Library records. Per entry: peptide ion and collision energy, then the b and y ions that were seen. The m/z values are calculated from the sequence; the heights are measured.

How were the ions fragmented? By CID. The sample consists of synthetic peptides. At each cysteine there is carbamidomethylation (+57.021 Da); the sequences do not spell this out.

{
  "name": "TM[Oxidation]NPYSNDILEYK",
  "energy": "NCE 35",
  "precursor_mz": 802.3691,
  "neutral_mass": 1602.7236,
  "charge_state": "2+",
  "peak_list": [[249.090,15.5,"b2"],[310.176,20.3,"y2"],[363.133,18.9,"b3"],[439.219,14.1,"y3"],[460.186,1.2,"b4"],[552.303,23.8,"y4"],[572.780,1.4,"y9++"],[621.306,4.4,"y10++"],[623.249,3.7,"b5"],[665.387,9.8,"y5"],[678.328,35.4,"y11++"],[710.281,3.9,"b6"],[751.845,3.5,"y12++"],[780.414,11.6,"y6"],[824.324,2.3,"b7"],[894.457,16.9,"y7"],[939.351,5.5,"b8"],[981.489,31.2,"y8"],[1052.435,12.0,"b9"],[1144.552,10.1,"y9"],[1165.519,9.7,"b10"],[1241.605,100.0,"y10"],[1294.562,17.2,"b11"],[1355.648,70.7,"y11"],[1457.625,6.7,"b12"]]
}

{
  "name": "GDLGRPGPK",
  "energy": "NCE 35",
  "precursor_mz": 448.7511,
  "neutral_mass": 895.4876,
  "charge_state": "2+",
  "peak_list": [[147.113,0.6,"y1"],[173.056,0.6,"b2"],[244.166,1.7,"y2"],[250.135,0.4,"b5++"],[277.674,0.2,"y5++"],[286.140,0.6,"b3"],[301.187,0.4,"y3"],[306.185,2.8,"y6++"],[327.172,2.9,"b7++"],[343.161,0.5,"b4"],[362.727,100.0,"y7++"],[375.698,2.1,"b8++"],[398.240,8.8,"y4"],[420.240,3.0,"y8++"],[499.262,7.6,"b5"],[554.341,2.2,"y5"],[596.315,1.5,"b6"],[611.362,11.9,"y6"],[653.337,2.2,"b7"],[724.446,3.1,"y7"],[750.389,0.4,"b8"]]
}

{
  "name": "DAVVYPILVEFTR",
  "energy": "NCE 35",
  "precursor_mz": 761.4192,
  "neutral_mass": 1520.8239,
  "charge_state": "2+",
  "peak_list": [[276.167,0.9,"y2"],[286.140,21.7,"b3"],[382.719,0.1,"y6++"],[385.208,23.7,"b4"],[423.235,3.9,"y3"],[439.261,0.2,"y7++"],[487.787,2.9,"y8++"],[548.271,31.1,"b5"],[552.278,12.1,"y4"],[569.319,12.4,"y9++"],[618.853,3.9,"y10++"],[645.324,1.6,"b6"],[651.346,10.2,"y5"],[668.387,9.8,"y11++"],[703.906,0.2,"y12++"],[764.430,0.3,"y6"],[871.492,7.4,"b8"],[877.514,2.5,"y7"],[970.561,9.6,"b9"],[974.567,100.0,"y8"],[1099.603,3.3,"b10"],[1137.630,73.9,"y9"],[1236.699,29.2,"y10"],[1246.672,1.8,"b11"],[1335.767,0.3,"y11"],[1347.719,1.0,"b12"]]
}

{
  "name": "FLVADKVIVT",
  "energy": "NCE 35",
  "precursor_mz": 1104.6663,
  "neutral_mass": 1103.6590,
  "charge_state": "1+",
  "peak_list": [[332.218,0.2,"y3"],[360.228,1.5,"b3"],[431.265,2.2,"b4"],[431.286,2.2,"y4"],[546.292,5.2,"b5"],[559.381,3.0,"y5"],[674.387,10.9,"b6"],[674.408,10.9,"y6"],[745.445,3.0,"y7"],[773.456,43.2,"b7"],[844.514,1.3,"y8"],[886.540,51.5,"b8"],[957.598,4.6,"y9"],[985.608,100.0,"b9"]]
}

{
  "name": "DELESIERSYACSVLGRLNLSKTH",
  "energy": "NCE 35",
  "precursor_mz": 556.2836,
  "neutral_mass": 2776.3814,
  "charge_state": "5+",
  "peak_list": [[156.077,0.7,"y1"],[193.113,0.1,"y3++"],[236.629,0.6,"y4++"],[245.077,34.4,"b2"],[257.124,2.8,"y2"],[271.492,0.5,"y7+++"],[293.171,0.8,"y5++"],[323.526,0.5,"y8+++"],[342.533,1.1,"y9+++"],[350.193,0.9,"y6++"],[358.161,8.8,"b3"],[380.228,4.8,"y10+++"],[385.219,1.1,"y3"],[406.735,0.8,"y7++"],[413.251,6.7,"y11+++"],[442.261,6.7,"y12+++"],[472.251,6.0,"y4"],[486.735,3.7,"b8++"],[487.203,11.0,"b4"],[495.605,8.5,"y13+++"],[519.284,23.9,"y14+++"],[530.251,5.3,"b9++"],[569.838,100.0,"y10++"],[573.638,39.5,"y15+++"],[574.235,24.5,"b5"],[585.336,8.8,"y5"],[602.649,10.8,"y16+++"],[611.783,7.4,"b10++"],[619.372,15.8,"y11++"],[647.302,9.7,"b11++"],[662.888,28.5,"y12++"],[687.320,2.1,"b6"],[693.677,2.6,"b18+++"],[697.697,6.6,"y18+++"],[699.378,3.5,"y6"],[727.317,6.3,"b12++"],[731.692,2.1,"b19+++"],[735.392,8.5,"y19+++"],[742.904,7.3,"y13++"],[769.386,3.5,"b20+++"],[770.833,5.1,"b13++"],[778.422,7.0,"y14++"],[798.397,2.5,"b21+++"],[807.417,7.6,"y21+++"],[812.462,4.3,"y7"],[816.362,2.2,"b7"],[820.367,8.2,"b14++"],[841.095,0.8,"b22+++"],[859.954,1.0,"y15++"],[888.125,0.4,"y23+++"],[903.470,0.6,"y16++"],[905.420,0.5,"b16++"],[968.564,0.4,"y8"],[972.463,0.5,"b8"],[981.521,0.7,"y17++"],[983.470,1.2,"b17++"],[1025.585,0.2,"y9"],[1059.495,1.0,"b9"],[1102.584,0.1,"y19++"],[1138.669,0.1,"y10"],[1146.100,0.3,"y20++"],[1153.576,0.3,"b20++"],[1210.621,0.1,"y21++"],[1222.559,0.8,"b10"],[1267.163,0.1,"y22++"],[1293.596,0.6,"b11"],[1324.770,0.1,"y12"],[1331.684,0.1,"y23++"],[1484.800,0.1,"y13"],[1540.658,0.1,"b13"]]
}

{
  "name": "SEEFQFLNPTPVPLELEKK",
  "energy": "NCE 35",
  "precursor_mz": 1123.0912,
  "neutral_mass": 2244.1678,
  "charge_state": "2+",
  "peak_list": [[346.124,2.7,"b3"],[404.250,0.8,"y3"],[493.193,3.9,"b4"],[517.334,6.7,"y4"],[526.821,0.1,"y9++"],[577.345,0.5,"y10++"],[621.251,3.7,"b5"],[625.871,0.1,"y11++"],[646.377,1.4,"y5"],[739.435,0.4,"y13++"],[759.461,1.6,"y6"],[768.320,10.3,"b6"],[856.514,47.8,"y7"],[876.998,4.4,"y15++"],[881.404,13.7,"b7"],[950.533,18.2,"y16++"],[955.582,1.9,"y8"],[995.447,13.9,"b8"],[1015.054,16.6,"y17++"],[1052.635,34.4,"y9"],[1079.575,2.5,"y18++"],[1092.500,3.7,"b9"],[1153.683,8.7,"y10"],[1193.547,5.8,"b10"],[1250.735,100.0,"y11"],[1290.600,0.4,"b11"],[1364.778,56.3,"y12"],[1389.668,8.9,"b12"],[1477.862,19.4,"y13"],[1599.805,2.0,"b14"],[1624.931,12.0,"y14"],[1728.848,2.6,"b15"],[1752.990,0.9,"y15"],[1841.932,1.4,"b16"],[1900.058,0.1,"y16"],[1970.975,3.8,"b17"]]
}

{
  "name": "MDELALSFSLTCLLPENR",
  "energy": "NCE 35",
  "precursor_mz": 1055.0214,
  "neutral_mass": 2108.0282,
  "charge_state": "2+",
  "peak_list": [[376.117,1.0,"b3"],[418.204,1.2,"y3"],[489.201,0.5,"b4"],[515.257,100.0,"y4"],[558.298,1.5,"y9++"],[560.238,1.4,"b5"],[628.341,14.8,"y5"],[673.323,2.2,"b6"],[675.348,2.0,"y11++"],[741.425,6.2,"y6"],[760.355,3.5,"b7"],[775.406,2.0,"y13++"],[867.466,2.5,"y15++"],[901.456,14.2,"y7"],[907.423,3.8,"b8"],[989.501,6.1,"y17++"],[994.455,5.1,"b9"],[1002.504,11.7,"y8"],[1107.539,3.2,"b10"],[1115.588,4.6,"y9"],[1202.620,7.8,"y10"],[1208.587,4.6,"b11"],[1349.688,7.0,"y11"],[1368.617,3.2,"b12"],[1436.720,10.0,"y12"],[1481.701,12.8,"b13"],[1549.804,3.1,"y13"],[1594.786,70.2,"b14"],[1620.841,2.0,"y14"],[1691.838,2.3,"b15"],[1820.881,0.5,"b16"],[1862.968,0.2,"y16"],[1934.924,2.1,"b17"]]
}

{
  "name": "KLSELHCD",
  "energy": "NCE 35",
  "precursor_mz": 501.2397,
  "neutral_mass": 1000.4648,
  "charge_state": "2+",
  "peak_list": [[242.186,6.1,"b2"],[286.176,10.4,"b5++"],[294.075,23.5,"y2"],[329.218,2.8,"b3"],[337.134,1.5,"y5++"],[354.706,5.8,"b6++"],[380.650,4.6,"y6++"],[431.134,14.3,"y3"],[434.721,100.0,"b7++"],[437.192,9.0,"y7++"],[458.261,12.0,"b4"],[544.218,10.8,"y4"],[571.345,11.9,"b5"],[673.261,5.7,"y5"],[708.404,33.7,"b6"],[760.293,38.3,"y6"],[868.435,6.4,"b7"],[873.377,39.6,"y7"]]
}

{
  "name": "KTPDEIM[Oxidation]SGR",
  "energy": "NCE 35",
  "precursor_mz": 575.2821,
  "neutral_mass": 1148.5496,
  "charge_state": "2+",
  "peak_list": [[175.119,2.9,"y1"],[230.150,9.5,"b2"],[232.140,0.7,"y2"],[286.140,0.6,"b5++"],[319.172,2.0,"y3"],[416.199,1.3,"b7++"],[442.230,10.1,"b4"],[459.715,2.3,"b8++"],[460.711,62.8,"y8++"],[466.208,4.6,"y4"],[488.226,0.4,"b9++"],[511.235,42.3,"y9++"],[579.292,1.2,"y5"],[708.334,16.0,"y6"],[823.361,6.4,"y7"],[831.392,0.8,"b7"],[918.424,0.9,"b8"],[920.414,100.0,"y8"],[975.445,2.5,"b9"],[1021.462,23.2,"y9"]]
}

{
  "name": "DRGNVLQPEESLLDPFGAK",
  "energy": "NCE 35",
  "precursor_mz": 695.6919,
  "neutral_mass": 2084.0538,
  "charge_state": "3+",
  "peak_list": [[218.150,0.5,"y2"],[260.150,0.7,"y5++"],[272.135,0.3,"b2"],[275.171,1.9,"y3"],[328.180,2.9,"b6++"],[329.157,0.5,"b3"],[374.205,1.2,"y7++"],[392.209,9.4,"b7++"],[422.240,0.8,"y4"],[430.747,1.6,"y8++"],[440.735,1.6,"b8++"],[443.200,4.4,"b4"],[474.263,1.3,"y9++"],[505.257,3.2,"b9++"],[519.293,24.4,"y5"],[542.268,10.5,"b5"],[569.778,13.7,"b10++"],[603.306,1.4,"y11++"],[613.294,20.0,"b11++"],[634.320,63.9,"y6"],[651.832,100.0,"y12++"],[655.352,19.3,"b6"],[669.836,50.5,"b12++"],[715.862,3.9,"y13++"],[726.378,79.2,"b13++"],[747.404,98.2,"y7"],[772.404,2.8,"y14++"],[783.411,84.8,"b7"],[783.892,84.8,"b14++"],[821.938,1.0,"y15++"],[832.418,0.9,"b15++"],[860.488,10.0,"y8"],[878.959,0.5,"y16++"],[880.464,0.4,"b8"],[905.952,8.2,"b16++"],[934.463,3.0,"b17++"],[947.520,10.2,"y9"],[1009.506,1.5,"b9"],[1076.562,4.9,"y10"],[1138.549,1.2,"b10"],[1205.605,0.6,"y11"],[1225.581,1.4,"b11"],[1302.658,13.9,"y12"],[1338.665,0.3,"b12"],[1430.716,0.4,"y13"],[1566.776,0.2,"b14"]]
}

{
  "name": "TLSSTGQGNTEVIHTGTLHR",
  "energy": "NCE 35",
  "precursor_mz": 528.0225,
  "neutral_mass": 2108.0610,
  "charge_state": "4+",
  "peak_list": [[175.119,0.7,"y1"],[176.108,0.1,"y4+++"],[195.115,0.1,"y5+++"],[213.135,0.4,"y3++"],[215.139,8.3,"b2"],[228.798,0.2,"y6+++"],[274.484,0.2,"y7+++"],[292.169,0.2,"y5++"],[302.171,1.1,"b3"],[312.178,0.4,"y2"],[312.179,0.4,"y8+++"],[345.202,0.4,"y9+++"],[388.216,0.4,"y10+++"],[389.203,1.3,"b4"],[411.222,1.2,"y7++"],[421.898,2.0,"y11+++"],[425.262,0.7,"y3"],[459.913,1.6,"y12+++"],[467.764,2.5,"y8++"],[478.920,4.0,"y13+++"],[490.251,2.1,"b5"],[517.299,4.7,"y9++"],[521.606,0.9,"y14+++"],[526.310,0.1,"y4"],[540.613,2.1,"y15+++"],[547.272,1.0,"b6"],[574.296,4.3,"y16+++"],[581.820,6.2,"y10++"],[583.331,1.4,"y5"],[603.306,4.1,"y17+++"],[632.344,100.0,"y11++"],[675.331,1.0,"b7"],[684.379,1.1,"y6"],[689.365,3.8,"y12++"],[713.352,1.1,"b14++"],[717.876,9.4,"y13++"],[732.352,0.5,"b8"],[781.905,0.7,"y14++"],[792.387,0.3,"b16++"],[810.416,1.6,"y15++"],[821.438,0.5,"y7"],[846.395,0.4,"b9"],[860.940,0.4,"y16++"],[899.453,0.2,"b18++"],[934.522,0.1,"y8"],[947.443,0.1,"b10"],[1076.485,0.1,"b11"],[1175.554,0.1,"b12"]]
}

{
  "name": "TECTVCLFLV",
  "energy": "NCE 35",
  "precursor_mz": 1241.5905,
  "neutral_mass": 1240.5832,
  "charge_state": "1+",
  "peak_list": [[378.239,2.6,"y3"],[391.128,2.3,"b3"],[591.244,1.9,"b5"],[651.353,24.1,"y5"],[750.422,2.0,"y6"],[751.275,3.6,"b6"],[851.470,5.0,"y7"],[864.359,22.5,"b7"],[1011.427,57.4,"b8"],[1011.500,57.4,"y8"],[1124.511,100.0,"b9"]]
}

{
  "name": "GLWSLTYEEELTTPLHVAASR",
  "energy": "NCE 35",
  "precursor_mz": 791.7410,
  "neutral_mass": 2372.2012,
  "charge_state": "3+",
  "peak_list": [[252.150,3.3,"y5++"],[333.188,2.7,"y3"],[357.192,8.8,"b3"],[377.222,2.8,"y7++"],[404.225,4.2,"y4"],[425.748,15.6,"y8++"],[444.224,5.3,"b4"],[476.272,35.7,"y9++"],[503.294,9.2,"y5"],[526.796,4.4,"y10++"],[557.308,13.6,"b5"],[583.338,9.0,"y11++"],[640.353,12.5,"y6"],[647.859,15.7,"y12++"],[658.356,8.1,"b6"],[712.381,29.4,"y13++"],[753.437,12.0,"y7"],[776.902,31.8,"y14++"],[821.419,3.0,"b7"],[850.489,14.2,"y8"],[858.434,54.9,"y15++"],[908.957,100.0,"y16++"],[935.965,1.3,"b16++"],[950.462,1.5,"b8"],[951.537,4.2,"y9"],[965.499,31.3,"y17++"],[985.499,8.7,"b17++"],[1052.585,52.2,"y10"],[1056.536,6.2,"b19++"],[1079.504,5.7,"b9"],[1100.052,0.6,"b20++"],[1165.669,2.3,"y11"],[1208.547,7.4,"b10"],[1294.711,2.7,"y12"],[1321.631,6.0,"b11"],[1422.679,3.1,"b12"],[1423.754,4.5,"y13"],[1523.726,1.7,"b13"]]
}

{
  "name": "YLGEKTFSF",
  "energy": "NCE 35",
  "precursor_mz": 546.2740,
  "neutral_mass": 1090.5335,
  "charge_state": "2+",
  "peak_list": [[166.086,3.4,"y1"],[253.118,6.1,"y2"],[277.155,28.2,"b2"],[315.168,0.3,"y5++"],[334.176,2.3,"b3"],[346.684,0.1,"b6++"],[379.690,0.1,"y6++"],[400.187,1.2,"y3"],[408.200,0.1,"y7++"],[420.219,0.3,"b7++"],[463.219,6.6,"b4"],[463.735,4.7,"b8++"],[464.742,1.5,"y8++"],[501.234,1.7,"y4"],[591.314,1.5,"b5"],[629.329,5.6,"y5"],[692.361,1.7,"b6"],[758.372,3.1,"y6"],[815.393,100.0,"y7"],[839.430,7.8,"b7"],[926.462,13.0,"b8"],[928.477,3.1,"y8"]]
}